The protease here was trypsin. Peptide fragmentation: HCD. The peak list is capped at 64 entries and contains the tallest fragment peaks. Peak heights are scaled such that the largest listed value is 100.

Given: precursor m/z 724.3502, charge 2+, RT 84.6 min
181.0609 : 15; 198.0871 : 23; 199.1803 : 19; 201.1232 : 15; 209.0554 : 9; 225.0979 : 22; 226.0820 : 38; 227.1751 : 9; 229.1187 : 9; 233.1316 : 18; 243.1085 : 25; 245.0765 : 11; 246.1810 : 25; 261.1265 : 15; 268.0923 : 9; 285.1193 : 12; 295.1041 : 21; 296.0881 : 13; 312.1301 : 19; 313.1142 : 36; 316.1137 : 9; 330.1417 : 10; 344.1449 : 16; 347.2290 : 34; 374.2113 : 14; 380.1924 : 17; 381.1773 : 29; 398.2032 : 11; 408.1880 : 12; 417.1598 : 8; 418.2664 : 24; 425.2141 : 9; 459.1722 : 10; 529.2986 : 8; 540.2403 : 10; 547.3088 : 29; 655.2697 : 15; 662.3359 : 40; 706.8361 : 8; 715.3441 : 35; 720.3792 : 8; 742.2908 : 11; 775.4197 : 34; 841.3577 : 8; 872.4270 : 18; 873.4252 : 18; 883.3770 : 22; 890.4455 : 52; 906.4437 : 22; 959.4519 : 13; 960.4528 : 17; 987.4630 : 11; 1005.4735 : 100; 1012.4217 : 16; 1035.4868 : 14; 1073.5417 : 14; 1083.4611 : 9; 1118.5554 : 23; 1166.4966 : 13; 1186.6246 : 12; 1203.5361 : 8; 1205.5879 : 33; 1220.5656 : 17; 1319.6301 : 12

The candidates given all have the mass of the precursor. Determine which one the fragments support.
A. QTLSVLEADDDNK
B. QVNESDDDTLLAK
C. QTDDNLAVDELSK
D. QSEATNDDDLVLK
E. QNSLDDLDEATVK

E

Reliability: 0.99
Fragment matches: 201.1232 -> SL internal, 225.0979 -> b(2)-H2O, 226.0820 -> b(2)-NH3, 229.1187 -> LD internal, 243.1085 -> b(2), 245.0765 -> DE internal, 246.1810 -> y(2), 312.1301 -> b(3)-H2O, 313.1142 -> b(3)-NH3, 316.1137 -> DEA internal, 330.1417 -> b(3), 344.1449 -> LDD internal, 347.2290 -> y(3), 417.1598 -> DEAT internal, 418.2664 -> y(4), 425.2141 -> b(4)-H2O, 459.1722 -> DDLD internal, 529.2986 -> y(5)-H2O, 540.2403 -> b(5)-H2O, 547.3088 -> y(5), 655.2697 -> b(6)-H2O, 662.3359 -> y(6), 715.3441 -> precursor-H2O^2+, 775.4197 -> y(7), 873.4252 -> y(8)-NH3, 883.3770 -> b(8)-H2O, 890.4455 -> y(8), 987.4630 -> y(9)-H2O, 1005.4735 -> y(9), 1012.4217 -> b(9)-H2O, 1083.4611 -> b(10)-H2O, 1118.5554 -> y(10), 1205.5879 -> y(11), 1319.6301 -> y(12)